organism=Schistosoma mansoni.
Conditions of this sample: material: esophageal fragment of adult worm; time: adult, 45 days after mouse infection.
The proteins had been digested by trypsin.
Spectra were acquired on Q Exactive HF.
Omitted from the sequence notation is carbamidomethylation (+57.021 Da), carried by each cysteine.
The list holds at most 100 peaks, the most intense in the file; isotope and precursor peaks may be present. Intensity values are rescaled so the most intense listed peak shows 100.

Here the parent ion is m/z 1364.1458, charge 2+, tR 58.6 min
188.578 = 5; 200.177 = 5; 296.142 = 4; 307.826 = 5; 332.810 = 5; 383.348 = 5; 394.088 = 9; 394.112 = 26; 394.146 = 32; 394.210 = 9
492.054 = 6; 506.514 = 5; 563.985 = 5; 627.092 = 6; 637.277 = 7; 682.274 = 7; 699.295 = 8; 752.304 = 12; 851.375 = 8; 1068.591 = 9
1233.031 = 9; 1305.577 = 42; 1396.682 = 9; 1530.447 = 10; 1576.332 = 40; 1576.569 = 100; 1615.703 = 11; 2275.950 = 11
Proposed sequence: TPEQNELLGLQAQPVEEVDNSSDSK
Chance of being right: 0.60
Alternatives: anything else, probability 0.40
Fragment ions: 637.277 y6; 699.295 b6; 752.304 y7; 851.375 y8; 1305.577 y12; 1615.703 y15-NH3